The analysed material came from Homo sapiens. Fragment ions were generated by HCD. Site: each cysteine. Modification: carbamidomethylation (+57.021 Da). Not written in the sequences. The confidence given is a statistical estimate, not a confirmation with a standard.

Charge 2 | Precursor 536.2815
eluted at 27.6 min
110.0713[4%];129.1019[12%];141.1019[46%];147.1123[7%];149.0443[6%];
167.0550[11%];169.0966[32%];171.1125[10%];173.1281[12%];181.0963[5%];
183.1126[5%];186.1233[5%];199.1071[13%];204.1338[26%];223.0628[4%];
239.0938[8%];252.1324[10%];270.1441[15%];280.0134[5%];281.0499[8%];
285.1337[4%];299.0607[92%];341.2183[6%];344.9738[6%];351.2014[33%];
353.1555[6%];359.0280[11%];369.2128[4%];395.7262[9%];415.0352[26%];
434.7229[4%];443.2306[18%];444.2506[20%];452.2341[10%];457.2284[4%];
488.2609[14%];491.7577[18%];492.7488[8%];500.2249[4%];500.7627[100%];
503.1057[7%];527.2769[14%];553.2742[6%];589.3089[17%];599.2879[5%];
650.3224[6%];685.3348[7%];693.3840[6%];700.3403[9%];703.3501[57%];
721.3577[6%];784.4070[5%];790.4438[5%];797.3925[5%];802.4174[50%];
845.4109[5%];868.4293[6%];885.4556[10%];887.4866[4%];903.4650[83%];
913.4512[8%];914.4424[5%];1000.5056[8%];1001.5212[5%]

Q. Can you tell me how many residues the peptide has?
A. 10 amino acid residues.

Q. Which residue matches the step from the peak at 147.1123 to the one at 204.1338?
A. Between the peaks lies a gap of 57.0215, matching glycine (G), for which the residue mass is 57.0215.

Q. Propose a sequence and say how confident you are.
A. APTVNTHFGK (99%)

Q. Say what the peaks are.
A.
y1	147.1123
y2	204.1338
y3	351.2014
y4	488.2609
y5	589.3089
y6	703.3501
y7	802.4174
y8	903.4650
y8^2	452.2341
y9^2	500.7627
b2	169.0966
b3	270.1441
b4	369.2128
b7	721.3577
b8	868.4293
b8^2	434.7229
y1-18	129.1019
y2-18	186.1233
y6-18	685.3348
y7-18	784.4070
y8-18	885.4556
y8-18^2	443.2306
y9-18^2	491.7577
b3-18	252.1324
a2	141.1019
a4	341.2183
p-18^2	527.2769
int PT-28	171.1125
int PT-18	181.0963
int PT	199.1071
int HF	285.1337
int NTH	353.1555
int NTHF	500.2249
int PTVNTH	650.3224
H immonium	110.0713

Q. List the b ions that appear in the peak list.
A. b2, b3, b4, b7 and b8.

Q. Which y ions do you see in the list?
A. y1, y2, y3, y4, y5, y6, y7, y8 and y9.

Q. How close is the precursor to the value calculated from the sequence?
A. The m/z calculates to 536.2827, so the error is -2.3 ppm.